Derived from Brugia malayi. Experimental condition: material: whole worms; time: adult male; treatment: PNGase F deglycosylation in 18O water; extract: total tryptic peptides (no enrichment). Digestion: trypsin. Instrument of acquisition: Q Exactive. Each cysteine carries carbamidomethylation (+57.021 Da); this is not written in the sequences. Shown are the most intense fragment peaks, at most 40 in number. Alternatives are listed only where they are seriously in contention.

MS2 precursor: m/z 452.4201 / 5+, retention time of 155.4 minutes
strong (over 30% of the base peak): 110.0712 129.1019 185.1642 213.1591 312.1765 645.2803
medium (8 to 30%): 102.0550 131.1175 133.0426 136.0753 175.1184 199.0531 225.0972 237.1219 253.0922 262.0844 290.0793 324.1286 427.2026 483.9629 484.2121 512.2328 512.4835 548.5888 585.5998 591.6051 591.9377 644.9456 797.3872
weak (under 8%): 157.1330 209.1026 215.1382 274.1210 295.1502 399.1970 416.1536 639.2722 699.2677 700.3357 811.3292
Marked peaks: {"175.12": "y1", "312.18": "y2", "427.20": "y3", "700.34": "y6", "797.39": "y7", "399.20": "y7 2+", "548.59": "y14 3+", "591.61": "y15 3+", "644.95": "y16 3+", "213.16": "b2", "295.15": "y2-NH3", "185.16": "a2", "209.10": "int HA", "225.10": "int DH-CO", "253.09": "int DH", "262.08": "int CE-CO", "274.12": "int LC", "290.08": "int CE", "324.13": "int DHA", "416.15": "int YDH", "102.06": "Imm-E", "110.07": "Imm-H", "133.04": "Imm-C(cam)", "136.08": "Imm-Y", "591.94": "y15 3+ 13C", "645.28": "y16 3+ 13C"}
Best candidate: LVLCETYDHAMKPTATN[Deamidated]HR
Assignment confidence: 99%
Not ruled out: nothing close
PTMs: deamidation on N17
Molecular formula: C96H152N28O31S2
Precursor error: +0.9 ppm
Cleavages seen: 9 of 18
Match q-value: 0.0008
Measured neutral mass: 2257.064 Da
Order not shown by the fragments: L1-V2, T6-K12, T14-T16